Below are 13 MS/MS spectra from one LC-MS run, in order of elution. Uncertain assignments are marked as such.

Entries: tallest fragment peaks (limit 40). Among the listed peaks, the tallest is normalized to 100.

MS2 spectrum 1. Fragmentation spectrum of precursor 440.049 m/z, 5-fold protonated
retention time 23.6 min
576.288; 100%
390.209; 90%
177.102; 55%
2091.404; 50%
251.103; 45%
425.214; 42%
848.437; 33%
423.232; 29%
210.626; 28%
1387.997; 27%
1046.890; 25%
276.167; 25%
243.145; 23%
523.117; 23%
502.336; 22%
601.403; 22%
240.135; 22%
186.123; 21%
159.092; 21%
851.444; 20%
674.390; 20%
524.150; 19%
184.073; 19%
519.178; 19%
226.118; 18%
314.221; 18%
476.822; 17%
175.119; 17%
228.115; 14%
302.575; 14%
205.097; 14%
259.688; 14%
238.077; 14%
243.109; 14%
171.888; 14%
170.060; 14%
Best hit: KNQKFGFGGKKKGSKWNTR [fairly high]
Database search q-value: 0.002
Protein's organism: Homo sapiens
Identified fragments: {"175.119": "y1", "276.167": "y2", "390.209": "y3", "576.288": "y4", "848.437": "y7", "243.145": "b2", "226.118": "b2-NH3", "177.102": "b3-H2O++", "314.221": "GKK internal", "159.092": "immonium W"}

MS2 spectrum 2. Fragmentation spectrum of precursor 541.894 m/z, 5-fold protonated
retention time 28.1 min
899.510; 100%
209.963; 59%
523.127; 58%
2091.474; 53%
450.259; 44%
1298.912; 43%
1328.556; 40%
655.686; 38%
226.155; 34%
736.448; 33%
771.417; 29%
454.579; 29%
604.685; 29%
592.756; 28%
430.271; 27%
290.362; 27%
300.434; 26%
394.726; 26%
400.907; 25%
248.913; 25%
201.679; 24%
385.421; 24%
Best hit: no reliable match

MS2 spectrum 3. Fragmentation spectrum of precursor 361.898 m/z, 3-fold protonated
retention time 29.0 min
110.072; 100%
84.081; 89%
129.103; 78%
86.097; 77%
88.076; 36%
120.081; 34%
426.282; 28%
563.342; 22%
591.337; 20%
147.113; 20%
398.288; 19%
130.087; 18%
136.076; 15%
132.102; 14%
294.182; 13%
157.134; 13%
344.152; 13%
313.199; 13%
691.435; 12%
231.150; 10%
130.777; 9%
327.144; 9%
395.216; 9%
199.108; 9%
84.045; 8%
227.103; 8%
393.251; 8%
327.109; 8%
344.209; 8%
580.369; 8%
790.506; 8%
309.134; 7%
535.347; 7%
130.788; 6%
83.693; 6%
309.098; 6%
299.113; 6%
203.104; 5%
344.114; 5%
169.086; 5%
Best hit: RVGLHKVFK [high]
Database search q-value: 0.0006
Protein's organism: Homo sapiens
Identified fragments: {"147.113": "y1", "294.182": "y2", "393.251": "y3", "313.199": "b3", "426.282": "b4", "563.342": "b5", "691.435": "b6", "790.506": "b7", "129.103": "y1-H2O", "130.087": "y1-NH3", "398.288": "a4", "535.347": "a5", "84.081": "immonium K-NH3", "86.097": "immonium L/I", "110.072": "immonium H", "120.081": "immonium F"}

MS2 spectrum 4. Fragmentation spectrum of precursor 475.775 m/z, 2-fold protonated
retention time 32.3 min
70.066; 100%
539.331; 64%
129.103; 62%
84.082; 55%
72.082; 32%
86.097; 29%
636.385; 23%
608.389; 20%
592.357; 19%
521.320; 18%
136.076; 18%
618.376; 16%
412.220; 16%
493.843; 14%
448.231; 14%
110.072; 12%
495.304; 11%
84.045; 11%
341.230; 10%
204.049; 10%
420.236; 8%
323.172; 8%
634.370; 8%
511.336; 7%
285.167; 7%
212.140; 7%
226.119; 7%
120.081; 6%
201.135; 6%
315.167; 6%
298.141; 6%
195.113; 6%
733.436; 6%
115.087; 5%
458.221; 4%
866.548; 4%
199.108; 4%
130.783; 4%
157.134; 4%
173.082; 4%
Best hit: IARPTPPQA [high]
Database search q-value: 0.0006
Protein's organism: Homo sapiens
Identified fragments: {"315.167": "y3", "412.220": "y4", "341.230": "b3", "539.331": "b5", "636.385": "b6", "733.436": "b7", "298.141": "y3-NH3", "521.320": "b5-H2O", "618.376": "b6-H2O", "157.134": "a2", "511.336": "a5", "608.389": "a6", "195.113": "PP internal", "199.108": "PT internal", "226.119": "PQ internal", "323.172": "PPQ internal", "70.066": "immonium P", "84.045": "immonium Q-NH3", "86.097": "immonium L/I"}

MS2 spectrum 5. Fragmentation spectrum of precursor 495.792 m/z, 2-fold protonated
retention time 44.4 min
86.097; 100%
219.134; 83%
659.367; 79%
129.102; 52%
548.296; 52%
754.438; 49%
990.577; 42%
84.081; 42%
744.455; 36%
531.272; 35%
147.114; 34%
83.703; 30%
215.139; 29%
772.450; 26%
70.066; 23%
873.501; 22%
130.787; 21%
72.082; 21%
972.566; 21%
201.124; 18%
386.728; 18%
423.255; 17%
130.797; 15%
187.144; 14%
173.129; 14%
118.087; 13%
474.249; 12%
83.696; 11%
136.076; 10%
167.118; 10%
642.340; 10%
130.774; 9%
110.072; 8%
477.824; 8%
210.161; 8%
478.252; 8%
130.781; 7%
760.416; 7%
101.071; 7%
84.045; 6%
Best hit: RVMSGKLTV [high]
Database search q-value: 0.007
Protein's organism: Homo sapiens
Identified fragments: {"118.087": "y1", "219.134": "y2", "474.249": "b4", "531.272": "b5", "659.367": "b6", "772.450": "b7", "386.728": "b7++", "873.501": "b8", "201.124": "y2-H2O", "642.340": "b6-NH3", "754.438": "b7-H2O", "744.455": "a7", "990.577": "precursor", "187.144": "LT-CO internal", "215.139": "LT internal", "72.082": "immonium V", "84.081": "immonium K-NH3", "86.097": "immonium L/I"}

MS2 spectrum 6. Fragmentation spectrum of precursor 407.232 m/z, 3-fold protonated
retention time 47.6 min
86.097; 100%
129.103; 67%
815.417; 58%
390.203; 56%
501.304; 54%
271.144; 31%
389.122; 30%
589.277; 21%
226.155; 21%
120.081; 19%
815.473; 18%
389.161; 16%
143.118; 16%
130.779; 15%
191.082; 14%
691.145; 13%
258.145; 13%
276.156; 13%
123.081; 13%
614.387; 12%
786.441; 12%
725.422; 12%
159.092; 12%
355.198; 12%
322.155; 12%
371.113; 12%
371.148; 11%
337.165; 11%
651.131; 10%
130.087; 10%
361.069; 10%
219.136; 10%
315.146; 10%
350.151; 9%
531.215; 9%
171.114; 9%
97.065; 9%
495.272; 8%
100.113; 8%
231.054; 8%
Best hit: KYWQLPKEK [fairly high]
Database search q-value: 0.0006
Protein's organism: Homo sapiens
Identified fragments: {"276.156": "y2", "501.304": "y4", "614.387": "y5", "129.103": "y1-H2O", "130.087": "y1-NH3", "258.145": "y2-H2O", "725.422": "y6-NH3", "589.277": "b4-NH3", "355.198": "PKE internal", "86.097": "immonium L/I", "159.092": "immonium W"}

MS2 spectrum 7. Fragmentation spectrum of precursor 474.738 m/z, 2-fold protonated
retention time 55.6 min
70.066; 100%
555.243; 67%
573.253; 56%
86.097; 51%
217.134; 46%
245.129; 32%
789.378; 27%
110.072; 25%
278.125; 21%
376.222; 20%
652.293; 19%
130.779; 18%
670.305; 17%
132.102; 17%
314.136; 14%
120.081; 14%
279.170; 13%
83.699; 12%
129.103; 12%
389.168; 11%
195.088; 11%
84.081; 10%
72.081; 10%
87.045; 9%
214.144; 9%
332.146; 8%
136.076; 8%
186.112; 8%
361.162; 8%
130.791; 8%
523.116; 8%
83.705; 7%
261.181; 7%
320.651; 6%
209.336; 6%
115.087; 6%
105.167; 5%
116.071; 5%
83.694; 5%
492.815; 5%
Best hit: HGHGPSPFL [high]
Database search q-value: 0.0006
Protein's organism: Homo sapiens
Identified fragments: {"132.102": "y1", "279.170": "y2", "376.222": "y3", "195.088": "b2", "332.146": "b3", "389.168": "b4", "573.253": "b6", "670.305": "b7", "314.136": "b3-H2O", "555.243": "b6-H2O", "278.125": "b6-H2O++", "652.293": "b7-H2O", "217.134": "PF-CO internal", "245.129": "PF internal", "70.066": "immonium P", "86.097": "immonium L/I", "110.072": "immonium H", "120.081": "immonium F"}

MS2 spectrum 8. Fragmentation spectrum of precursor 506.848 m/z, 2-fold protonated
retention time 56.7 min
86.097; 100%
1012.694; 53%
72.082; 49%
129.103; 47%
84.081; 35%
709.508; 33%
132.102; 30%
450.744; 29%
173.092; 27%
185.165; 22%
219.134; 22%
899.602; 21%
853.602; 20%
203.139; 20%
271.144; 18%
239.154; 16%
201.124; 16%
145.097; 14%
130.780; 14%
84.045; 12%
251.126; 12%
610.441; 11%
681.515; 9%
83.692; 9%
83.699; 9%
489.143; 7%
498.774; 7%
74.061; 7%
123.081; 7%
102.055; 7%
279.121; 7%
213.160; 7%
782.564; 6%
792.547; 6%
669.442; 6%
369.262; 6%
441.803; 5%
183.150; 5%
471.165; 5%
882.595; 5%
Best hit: IVRKLVTAL [high]
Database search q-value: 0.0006
Protein's organism: Homo sapiens
Identified fragments: {"132.102": "y1", "203.139": "y2", "899.602": "y8", "213.160": "b2", "369.262": "b3", "610.441": "b5", "709.508": "b6", "792.547": "b7-H2O", "185.165": "a2", "681.515": "a6", "1012.694": "precursor", "145.097": "TA-CO internal", "173.092": "TA internal", "201.124": "VT internal", "72.082": "immonium V", "74.061": "immonium T", "84.081": "immonium K-NH3", "86.097": "immonium L/I"}

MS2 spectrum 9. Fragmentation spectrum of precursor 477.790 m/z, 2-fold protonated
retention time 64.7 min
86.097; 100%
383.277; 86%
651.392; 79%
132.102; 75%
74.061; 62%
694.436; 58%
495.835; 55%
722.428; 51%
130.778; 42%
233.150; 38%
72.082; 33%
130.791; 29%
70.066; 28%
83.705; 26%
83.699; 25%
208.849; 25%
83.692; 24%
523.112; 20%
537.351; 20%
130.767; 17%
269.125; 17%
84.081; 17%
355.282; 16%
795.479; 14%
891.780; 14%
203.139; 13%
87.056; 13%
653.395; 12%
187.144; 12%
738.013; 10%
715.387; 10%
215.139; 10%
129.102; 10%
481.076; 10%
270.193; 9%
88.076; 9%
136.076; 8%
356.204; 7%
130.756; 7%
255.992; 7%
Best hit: RLLPGNATI [high]
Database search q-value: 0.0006
Protein's organism: Homo sapiens
Identified fragments: {"132.102": "y1", "233.150": "y2", "270.193": "b2", "383.277": "b3", "537.351": "b5", "651.392": "b6", "722.428": "b7", "215.139": "y2-H2O", "355.282": "a3", "694.436": "a7", "269.125": "PGN internal", "70.066": "immonium P", "74.061": "immonium T", "86.097": "immonium L/I", "87.056": "immonium N"}

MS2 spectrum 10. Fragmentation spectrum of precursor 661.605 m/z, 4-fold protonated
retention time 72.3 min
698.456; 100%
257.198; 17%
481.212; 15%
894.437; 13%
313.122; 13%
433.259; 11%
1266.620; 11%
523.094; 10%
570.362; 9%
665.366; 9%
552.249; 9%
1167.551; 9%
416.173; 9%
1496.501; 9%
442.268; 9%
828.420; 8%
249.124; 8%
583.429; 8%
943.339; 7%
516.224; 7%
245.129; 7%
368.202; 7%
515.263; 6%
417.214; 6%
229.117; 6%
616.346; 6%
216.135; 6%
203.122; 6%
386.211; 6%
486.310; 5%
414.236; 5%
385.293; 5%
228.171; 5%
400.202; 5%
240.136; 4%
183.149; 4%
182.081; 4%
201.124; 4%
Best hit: KKKVVDPFSKKDWYDVKAPAM[+15.9949]F [fairly high]
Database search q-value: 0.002
Protein's organism: Homo sapiens
Identified fragments: {"313.122": "y2", "481.212": "y4", "552.249": "y5", "894.437": "y8", "257.198": "b2", "385.293": "b3", "583.429": "b5", "698.456": "b6", "249.124": "y2-CH4SO", "417.214": "y4-CH4SO", "616.346": "y6-CH4SO", "216.135": "SK internal", "228.171": "KV internal", "240.136": "APA internal", "245.129": "PF internal", "414.236": "DVKA internal", "442.268": "KVVD internal"}

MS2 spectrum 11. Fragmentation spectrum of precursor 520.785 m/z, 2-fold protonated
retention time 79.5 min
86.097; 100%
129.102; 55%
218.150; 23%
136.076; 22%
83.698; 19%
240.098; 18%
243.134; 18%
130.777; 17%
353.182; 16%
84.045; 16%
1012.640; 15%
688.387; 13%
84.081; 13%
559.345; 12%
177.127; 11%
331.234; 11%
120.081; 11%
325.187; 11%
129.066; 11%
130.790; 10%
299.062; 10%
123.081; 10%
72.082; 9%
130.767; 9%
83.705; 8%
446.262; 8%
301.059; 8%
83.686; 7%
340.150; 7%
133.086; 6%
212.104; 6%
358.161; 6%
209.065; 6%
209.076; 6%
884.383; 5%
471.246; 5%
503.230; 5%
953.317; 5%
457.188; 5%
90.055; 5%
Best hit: [-17.0265]-QQIELDLKA [high]
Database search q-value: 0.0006
Protein's organism: Homo sapiens
Identified fragments: {"90.055": "y1", "218.150": "y2", "331.234": "y3", "446.262": "y4", "559.345": "y5", "688.387": "y6", "240.098": "b2", "353.182": "b3", "84.045": "a1", "212.104": "a2", "325.187": "a3", "243.134": "IE internal", "340.150": "ELD-H2O internal", "358.161": "ELD internal", "471.246": "IELD internal", "84.081": "immonium K-NH3", "86.097": "immonium L/I"}

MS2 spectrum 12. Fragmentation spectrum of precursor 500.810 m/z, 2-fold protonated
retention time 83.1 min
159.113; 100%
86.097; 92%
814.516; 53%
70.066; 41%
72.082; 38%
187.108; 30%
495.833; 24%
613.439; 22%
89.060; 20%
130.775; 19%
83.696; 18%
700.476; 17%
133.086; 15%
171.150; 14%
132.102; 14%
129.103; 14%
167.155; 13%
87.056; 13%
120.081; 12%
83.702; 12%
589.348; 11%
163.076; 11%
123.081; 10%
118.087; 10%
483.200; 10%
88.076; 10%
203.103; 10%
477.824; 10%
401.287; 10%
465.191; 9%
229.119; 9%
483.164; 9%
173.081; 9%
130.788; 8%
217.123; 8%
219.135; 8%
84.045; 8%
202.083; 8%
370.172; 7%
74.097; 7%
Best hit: SVNSIVIRI [high]
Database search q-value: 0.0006
Protein's organism: Homo sapiens
Identified fragments: {"132.102": "y1", "401.287": "y3", "613.439": "y5", "700.476": "y6", "814.516": "y7", "187.108": "b2", "370.172": "b4-H2O", "159.113": "a2", "202.083": "NS internal", "72.082": "immonium V", "86.097": "immonium L/I", "87.056": "immonium N"}

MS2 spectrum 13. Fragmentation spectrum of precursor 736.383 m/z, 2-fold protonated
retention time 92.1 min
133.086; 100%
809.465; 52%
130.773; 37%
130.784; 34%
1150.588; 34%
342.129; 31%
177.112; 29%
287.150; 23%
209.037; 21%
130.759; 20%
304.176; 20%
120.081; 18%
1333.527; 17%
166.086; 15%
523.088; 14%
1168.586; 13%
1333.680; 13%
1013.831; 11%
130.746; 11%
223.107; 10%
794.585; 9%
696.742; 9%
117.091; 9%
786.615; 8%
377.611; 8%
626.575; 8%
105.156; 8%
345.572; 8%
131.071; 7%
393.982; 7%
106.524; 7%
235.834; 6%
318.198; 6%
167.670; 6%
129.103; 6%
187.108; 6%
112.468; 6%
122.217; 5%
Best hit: FRPPPLTPEDVGF [fairly high]
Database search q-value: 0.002
Protein's organism: Homo sapiens
Identified fragments: {"166.086": "y1", "223.107": "y2", "1168.586": "y11", "304.176": "b2", "809.465": "b7", "1150.588": "b10", "287.150": "b2-NH3", "342.129": "PED internal", "120.081": "immonium F"}

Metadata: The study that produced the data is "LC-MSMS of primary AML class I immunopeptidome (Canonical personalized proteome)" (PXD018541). Material from Homo sapiens was analysed. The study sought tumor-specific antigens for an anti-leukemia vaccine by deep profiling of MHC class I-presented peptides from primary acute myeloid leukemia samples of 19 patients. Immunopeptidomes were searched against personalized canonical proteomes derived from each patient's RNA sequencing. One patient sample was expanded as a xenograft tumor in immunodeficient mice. About 98 million thawed leukemic blasts were snap-frozen. MHC class I peptides were immunopurified and analysed by label-free LC-MS/MS on a Q Exactive HF, mostly in two technical replicates per sample. Sample conditions: material: leukemic blasts; clinical group: acute myeloid leukemia; extract: MHC class I peptides. The peptides under study were measured in the absence of a protease digestion step. Instrument of acquisition: Q Exactive HF.